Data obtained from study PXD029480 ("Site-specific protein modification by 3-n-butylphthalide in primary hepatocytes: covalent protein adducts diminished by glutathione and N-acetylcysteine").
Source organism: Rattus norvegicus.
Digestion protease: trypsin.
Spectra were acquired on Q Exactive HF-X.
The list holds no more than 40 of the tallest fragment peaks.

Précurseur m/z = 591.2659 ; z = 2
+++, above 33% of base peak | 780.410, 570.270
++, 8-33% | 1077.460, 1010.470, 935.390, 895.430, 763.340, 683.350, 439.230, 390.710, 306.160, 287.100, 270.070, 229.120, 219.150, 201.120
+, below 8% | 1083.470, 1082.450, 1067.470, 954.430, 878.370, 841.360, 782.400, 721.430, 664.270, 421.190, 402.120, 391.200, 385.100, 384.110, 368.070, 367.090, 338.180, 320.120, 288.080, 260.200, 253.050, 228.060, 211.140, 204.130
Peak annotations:
mz,ion
338.18,y2
439.23,y3
570.27,y4
683.35,y5
780.41,y6
390.71,y6²⁺
895.43,y7
1010.47,y8
1067.47,y9
287.10,b3
402.12,b4
270.07,b3-NH3
384.11,b4-H2O
385.10,b4-NH3
288.08,int. GDD
Peptide candidates:
1) NGDDPLMTYR: 99%
Elemental formula: C49H76N14O18S
Monoisotopic mass: 1180.5183 Da
Explained intensity: 57%
Cleavages seen: 8 of 9
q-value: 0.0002
Termini: one end was not made by the enzyme
Order not fixed by the main ion series: Y9-R10